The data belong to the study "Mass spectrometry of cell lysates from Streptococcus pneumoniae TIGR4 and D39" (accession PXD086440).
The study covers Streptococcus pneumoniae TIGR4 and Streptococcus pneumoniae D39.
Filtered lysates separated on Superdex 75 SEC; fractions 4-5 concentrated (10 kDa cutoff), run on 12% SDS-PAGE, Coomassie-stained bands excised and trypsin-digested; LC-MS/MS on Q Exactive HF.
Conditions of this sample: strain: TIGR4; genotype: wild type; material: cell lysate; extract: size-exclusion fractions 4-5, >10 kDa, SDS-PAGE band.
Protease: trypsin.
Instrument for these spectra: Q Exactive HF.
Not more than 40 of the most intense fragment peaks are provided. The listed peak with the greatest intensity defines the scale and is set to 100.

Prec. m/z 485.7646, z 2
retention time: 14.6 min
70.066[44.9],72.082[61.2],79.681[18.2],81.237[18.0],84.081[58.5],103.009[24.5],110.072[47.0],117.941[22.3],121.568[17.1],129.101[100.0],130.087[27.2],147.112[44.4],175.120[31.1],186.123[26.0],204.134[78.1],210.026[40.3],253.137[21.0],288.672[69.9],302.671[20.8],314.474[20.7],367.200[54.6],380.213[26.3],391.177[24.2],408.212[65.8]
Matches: {"RNHPVYGK": "high"}
Modifications: none; Error: +0.2 ppm; Intensity explained: 70%; Taxon: Streptococcus pneumoniae
Peak labels: 129.101 (y1-H2O) | 204.134 (y2) | 408.212 (b3) | 72.082 (imm. V) | 84.081 (imm. K-NH3) | 367.200 (y3) | 110.072 (imm. H) | 70.066 (imm. P) | 147.112 (y1) | 130.087 (y1-NH3) | 380.213 (a3) | 186.123 (y2-H2O) | 253.137 (b4^2) | 302.671 (b5^2)